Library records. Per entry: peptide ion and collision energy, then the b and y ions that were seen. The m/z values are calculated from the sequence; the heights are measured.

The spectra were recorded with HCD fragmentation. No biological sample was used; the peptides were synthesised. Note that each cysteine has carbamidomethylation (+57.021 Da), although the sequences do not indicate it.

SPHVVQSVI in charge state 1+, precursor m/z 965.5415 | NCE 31
322.151	749 = b3
421.219	999 = b4
520.288	490 = b5
648.346	240 = b6
735.378	190 = b7
781.457	400 = y7
834.447	150 = b8

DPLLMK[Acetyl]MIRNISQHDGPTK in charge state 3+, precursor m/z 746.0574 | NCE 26
147.113	30 = y1
213.087	160 = b2
326.171	440 = b3
402.235	130 = y4
435.209	40 = y8^2
439.255	180 = b4
517.262	30 = y5
570.296	40 = b5
570.817	40 = b9^2
626.823	50 = y11^2
627.839	70 = b10^2
683.365	40 = y12^2
740.401	270 = b6
748.886	160 = y13^2
833.938	290 = y14^2
869.411	180 = y8
899.459	999 = y15^2
917.969	90 = b15^2
956.001	679 = y16^2
984.526	40 = b8
1012.543	190 = y17^2

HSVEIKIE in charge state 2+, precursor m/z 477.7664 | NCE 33
148.060	270 = y1
225.098	739 = b2
261.145	539 = y2
324.167	230 = b3
347.698	20 = b6^2
389.239	250 = y3
404.240	290 = b7^2
453.209	999 = b4
502.324	100 = y4
566.293	979 = b5
631.366	50 = y5
694.388	320 = b6
730.435	50 = y6
807.472	20 = b7
817.467	110 = y7

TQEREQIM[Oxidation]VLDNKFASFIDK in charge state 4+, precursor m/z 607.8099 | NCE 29
147.113	210 = y1
230.114	539 = b2
262.140	340 = y2
375.224	160 = y3
386.683	310 = b6^2
414.219	40 = y7^2
443.225	260 = b7^2
478.266	110 = y8^2
515.257	140 = b4
516.743	400 = b8^2
522.292	60 = y4
535.287	679 = y9^2
552.960	140 = y14^3
566.277	170 = b9^2
592.801	320 = y10^2
609.324	350 = y5
649.343	719 = y11^2
680.361	659 = y6
690.694	70 = y17^3
698.877	589 = y12^2
733.709	999 = y18^3
776.395	460 = y19^3
827.430	769 = y7
828.937	150 = y14^2
885.442	300 = b7
955.525	60 = y8
1027.504	60 = b17^2
1032.478	60 = b8
1069.568	70 = y9
1131.546	70 = b9
1184.595	70 = y10

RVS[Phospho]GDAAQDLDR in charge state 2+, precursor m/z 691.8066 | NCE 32
175.119	999 = y1
256.177	230 = b2
290.146	60 = y2
403.230	949 = y3
423.175	50 = b3
518.257	90 = y4
595.224	180 = b5
646.315	70 = y5
666.261	80 = b6
717.353	150 = y6
737.298	60 = b7
788.390	859 = y7
903.417	50 = y8
960.438	599 = y9
980.383	180 = b9
1093.467	90 = b10
1127.437	80 = y10
1208.494	120 = b11

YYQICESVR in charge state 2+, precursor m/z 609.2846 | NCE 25
175.119	60 = y1
274.187	30 = y2
325.650	40 = y5^2
327.134	330 = b2
361.219	100 = y3
446.221	230 = y7^2
455.193	410 = b3
490.262	120 = y4
527.753	150 = y8^2
568.277	80 = b4
650.293	629 = y5
728.307	20 = b5
763.377	749 = y6
891.435	999 = y7
1054.499	100 = y8